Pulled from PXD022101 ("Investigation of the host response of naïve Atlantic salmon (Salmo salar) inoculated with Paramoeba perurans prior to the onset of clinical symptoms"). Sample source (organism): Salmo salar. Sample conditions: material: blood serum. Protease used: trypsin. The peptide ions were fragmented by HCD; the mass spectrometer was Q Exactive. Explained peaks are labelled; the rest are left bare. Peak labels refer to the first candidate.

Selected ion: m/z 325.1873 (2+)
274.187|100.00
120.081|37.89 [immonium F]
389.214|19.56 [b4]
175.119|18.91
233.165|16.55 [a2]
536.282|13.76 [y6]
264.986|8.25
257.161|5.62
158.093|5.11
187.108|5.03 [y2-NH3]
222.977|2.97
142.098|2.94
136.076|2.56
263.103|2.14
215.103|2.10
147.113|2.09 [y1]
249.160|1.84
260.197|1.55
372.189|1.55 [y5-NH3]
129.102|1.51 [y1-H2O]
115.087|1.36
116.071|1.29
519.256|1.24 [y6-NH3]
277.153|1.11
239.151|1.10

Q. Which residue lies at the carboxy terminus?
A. The residue is lysine (K).

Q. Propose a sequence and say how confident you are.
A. LFGAGGK
P(correct): 95%

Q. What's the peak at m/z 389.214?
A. Peak at m/z 389.214, assigned b4: the first 4 residues (LFGA), charge 1+.